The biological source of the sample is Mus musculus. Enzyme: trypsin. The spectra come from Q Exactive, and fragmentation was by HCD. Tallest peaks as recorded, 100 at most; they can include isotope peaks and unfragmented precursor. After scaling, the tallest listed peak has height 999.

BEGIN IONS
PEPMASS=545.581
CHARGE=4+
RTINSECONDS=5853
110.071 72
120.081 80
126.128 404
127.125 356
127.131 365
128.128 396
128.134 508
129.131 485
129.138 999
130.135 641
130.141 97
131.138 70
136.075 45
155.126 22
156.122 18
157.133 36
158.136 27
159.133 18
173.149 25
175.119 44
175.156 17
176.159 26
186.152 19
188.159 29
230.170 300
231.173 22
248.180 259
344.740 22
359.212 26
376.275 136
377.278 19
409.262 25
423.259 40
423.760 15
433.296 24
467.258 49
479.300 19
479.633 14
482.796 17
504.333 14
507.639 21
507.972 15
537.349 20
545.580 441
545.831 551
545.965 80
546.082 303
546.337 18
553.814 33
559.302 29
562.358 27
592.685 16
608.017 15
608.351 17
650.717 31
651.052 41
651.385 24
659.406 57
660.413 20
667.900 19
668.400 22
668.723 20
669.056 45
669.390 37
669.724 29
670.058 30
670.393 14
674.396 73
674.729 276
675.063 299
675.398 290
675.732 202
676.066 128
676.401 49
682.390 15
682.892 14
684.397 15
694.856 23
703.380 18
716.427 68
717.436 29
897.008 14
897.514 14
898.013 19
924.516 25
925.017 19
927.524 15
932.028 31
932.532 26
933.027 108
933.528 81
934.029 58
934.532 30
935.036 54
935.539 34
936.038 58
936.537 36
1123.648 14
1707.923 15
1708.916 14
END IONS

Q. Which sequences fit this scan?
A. [TMT6plex]-EK[TMT6plex]EFNK[TMT6plex]GPWK[TMT6plex]
Match probability: 99%

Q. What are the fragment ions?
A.
- reporter, 129.138
- reporter, 130.135
- parent^4+i, 545.831
- reporter, 128.134
- reporter, 129.131
- parent^4, 545.580
- reporter, 126.128
- reporter, 128.128
- reporter, 127.131
- reporter, 127.125
- parent^4+2i, 546.082
- tag ion, 230.170
- y(1), 376.275
- reporter, 130.141
- immonium F, 120.081
- reporter, 131.138
- y(4), 716.427
- y(3), 659.406
- int(FNK[TMT6plex]G), 676.401
- b(3)^2, 423.259
- b(5)^2, 553.814
- y(4)+i, 717.436
- y(2), 562.358
- b(1), 359.212
- y(7)^2+i, 668.400
- tag ion+i, 231.173
- b(7)^3, 507.639
- y(5)^2, 537.349
- y(3)+i, 660.413
- y(7)^2, 667.900
- y(1)+i, 377.278
- parent^4+3i, 546.337
- b(7)^3+i, 507.972
- b(3)^2+i, 423.760

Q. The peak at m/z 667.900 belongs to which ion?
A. Assignment for m/z 667.900: y(7)^2, i.e. the last 7 residues (FNKGPWK), charge 2+.

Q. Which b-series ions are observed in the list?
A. b1, b3, b5 and b7.

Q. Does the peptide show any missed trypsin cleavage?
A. Total missed: 2 (after K2 and K6).